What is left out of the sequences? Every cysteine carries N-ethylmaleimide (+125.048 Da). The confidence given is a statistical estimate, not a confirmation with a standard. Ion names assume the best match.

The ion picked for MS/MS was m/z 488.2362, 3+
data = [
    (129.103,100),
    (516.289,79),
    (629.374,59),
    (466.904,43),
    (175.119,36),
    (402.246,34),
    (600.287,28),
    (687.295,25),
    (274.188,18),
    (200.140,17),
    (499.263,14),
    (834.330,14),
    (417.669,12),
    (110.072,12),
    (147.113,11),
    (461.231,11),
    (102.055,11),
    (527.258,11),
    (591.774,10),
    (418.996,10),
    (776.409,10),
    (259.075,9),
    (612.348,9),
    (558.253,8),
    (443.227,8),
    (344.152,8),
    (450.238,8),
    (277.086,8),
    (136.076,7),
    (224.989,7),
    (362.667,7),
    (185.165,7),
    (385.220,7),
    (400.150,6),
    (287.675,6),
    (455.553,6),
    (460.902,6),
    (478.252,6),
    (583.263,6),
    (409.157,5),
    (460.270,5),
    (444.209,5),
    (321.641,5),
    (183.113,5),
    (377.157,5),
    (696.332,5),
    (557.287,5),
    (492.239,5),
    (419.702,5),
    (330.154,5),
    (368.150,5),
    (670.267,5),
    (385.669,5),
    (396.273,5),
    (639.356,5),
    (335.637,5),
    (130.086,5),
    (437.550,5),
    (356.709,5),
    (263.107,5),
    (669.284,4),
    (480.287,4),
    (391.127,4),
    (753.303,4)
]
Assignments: 175.119: y1 +R | 274.188: y2 +V | 402.246: y3 +Q | 516.289: y4 +N | 629.374: y5 +L | 776.409: y6 +M(+15.99) | 696.332: y11^2 | 200.140: b2 +AK | 444.209: b4 +DE | 558.253: b5 +N | 687.295: b6 +E | 344.152: b6^2 | 834.330: b7 +M(+15.99) | 417.669: b7^2 | 385.220: y3-17 | 499.263: y4-17 | 612.348: y5-17 | 183.113: b2-17 | 669.284: b6-18 | 670.267: b6-17 | 335.637: b6-17^2 | 409.157: b7-17^2 | 466.904: precursor-64^3 | 259.075: EM(+15.99)-18 internal | 277.086: EM(+15.99) internal | 391.127: NEM(+15.99) internal | 102.055: immonium E
Peptide call: AKDENEM(+15.99)LNQVR (0.99)
PTMs: oxidation on M7; Molecular formula: C58H99N19O23S; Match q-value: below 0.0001; Precursor neutral mass: 1461.687 Da

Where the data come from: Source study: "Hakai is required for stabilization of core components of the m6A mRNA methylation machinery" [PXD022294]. Material from Drosophila melanogaster was analysed. Experimental condition: strain: S2R+; material: cells; genotype: control knockdown (lacZ dsRNA). The proteins underwent trypsin digestion. Recorded with HCD fragmentation (instrument: Q Exactive Plus).